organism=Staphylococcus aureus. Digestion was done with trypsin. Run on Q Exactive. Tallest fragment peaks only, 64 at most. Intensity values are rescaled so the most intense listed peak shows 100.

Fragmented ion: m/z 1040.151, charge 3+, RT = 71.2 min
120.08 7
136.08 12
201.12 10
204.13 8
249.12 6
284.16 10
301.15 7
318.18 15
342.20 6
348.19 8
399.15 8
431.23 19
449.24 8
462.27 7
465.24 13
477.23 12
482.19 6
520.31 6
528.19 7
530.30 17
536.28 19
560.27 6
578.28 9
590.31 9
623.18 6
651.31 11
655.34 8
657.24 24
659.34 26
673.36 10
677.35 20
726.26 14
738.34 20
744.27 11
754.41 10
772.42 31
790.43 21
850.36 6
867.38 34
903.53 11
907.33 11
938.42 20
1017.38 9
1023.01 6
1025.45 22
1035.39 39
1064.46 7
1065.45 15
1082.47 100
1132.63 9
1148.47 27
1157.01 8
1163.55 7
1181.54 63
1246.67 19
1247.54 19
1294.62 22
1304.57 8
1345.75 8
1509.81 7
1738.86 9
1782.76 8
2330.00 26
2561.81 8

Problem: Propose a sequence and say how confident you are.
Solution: TVTFVELPGDEEESYQIVGSAESDAFNGK
Probability correct: 0.98

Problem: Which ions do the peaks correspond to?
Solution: 204.13 is y2+, 318.18 is y3+, 465.24 is y4+, 536.28 is y5+, 651.31 is y6+, 738.34 is y7+, 867.38 is y8+, 938.42 is y9+, 1025.45 is y10+, 1082.47 is y11+, 1181.54 is y12+, 1294.62 is y13+, 201.12 is b2+, 449.24 is b4+, 677.35 is b6+, 790.43 is b7+, 301.15 is y3-NH3+, 850.36 is y8-NH3+, 1064.46 is y11-H2O+, 1065.45 is y11-NH3+, 284.16 is b3-H2O+, 431.23 is b4-H2O+, 530.30 is b5-H2O+, 659.34 is b6-H2O+, 772.42 is b7-H2O+, 249.12 is internal TF, 342.20 is internal VEL, 348.19 is internal VTF, 399.15 is internal PGDE, 477.23 is internal TFVE, 528.19 is internal PGDEE, 657.24 is internal PGDEEE, 120.08 is F immonium, 136.08 is Y immonium

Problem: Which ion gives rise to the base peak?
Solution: The ion y11+ gives the peak at m/z 1082.47; it corresponds to the last 11 residues (GSAESDAFNGK), charge 1+.

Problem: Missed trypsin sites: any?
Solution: Count: 0.